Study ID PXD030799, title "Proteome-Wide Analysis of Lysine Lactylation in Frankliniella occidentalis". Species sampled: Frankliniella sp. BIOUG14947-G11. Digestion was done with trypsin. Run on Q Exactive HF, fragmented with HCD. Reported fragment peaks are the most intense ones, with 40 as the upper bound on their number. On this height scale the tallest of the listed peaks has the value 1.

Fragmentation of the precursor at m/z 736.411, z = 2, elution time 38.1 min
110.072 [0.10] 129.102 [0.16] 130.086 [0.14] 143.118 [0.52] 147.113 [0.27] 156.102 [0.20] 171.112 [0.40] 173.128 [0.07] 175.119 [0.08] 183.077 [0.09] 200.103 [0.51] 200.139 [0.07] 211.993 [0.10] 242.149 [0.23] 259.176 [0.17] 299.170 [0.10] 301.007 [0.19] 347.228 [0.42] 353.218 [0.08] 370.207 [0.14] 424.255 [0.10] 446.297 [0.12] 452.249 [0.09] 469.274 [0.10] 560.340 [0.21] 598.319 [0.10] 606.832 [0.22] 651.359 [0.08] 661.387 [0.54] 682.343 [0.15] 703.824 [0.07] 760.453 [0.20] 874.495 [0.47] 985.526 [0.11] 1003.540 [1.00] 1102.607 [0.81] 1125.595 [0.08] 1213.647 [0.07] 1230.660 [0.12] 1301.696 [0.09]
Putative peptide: GIAQVENVTNVK(+72.02)K (90%)
Formula: C63H110N18O22 | Theoretical neutral mass: 1470.8042 Da | Share of listed intensity explained: 83% | Backbone bonds with an ion: 11 of 12 | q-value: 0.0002 | Protein match: Alpha-1,4 glucan phosphorylase (LOC113206561, A0A6J1SCP9) | Precursor neutral mass: 1470.807 Da
Fragment ions:
- y1 +K, 147.113
- y2 +K(+72.02), 347.228
- y3 +V, 446.297
- y4 +N, 560.340
- y5 +T, 661.387
- y6 +V, 760.453
- y7 +N, 874.495
- y8 +E, 1003.540
- y9 +V, 1102.607
- y10 +Q, 1230.660
- y11 +A, 1301.696
- y11^2, 651.359
- b2 +GI, 171.112
- b3 +A, 242.149
- b4 +Q, 370.207
- b5 +V, 469.274
- b6 +E, 598.319
- b11, 1125.595
- y1-H2O, 129.102
- y1-NH3, 130.086
- y8-H2O, 985.526
- y10-NH3, 1213.647
- y10-H2O^2, 606.832
- b5-NH3, 452.249
- a2, 143.118
- internal AQ, 200.103
- internal AQV, 299.170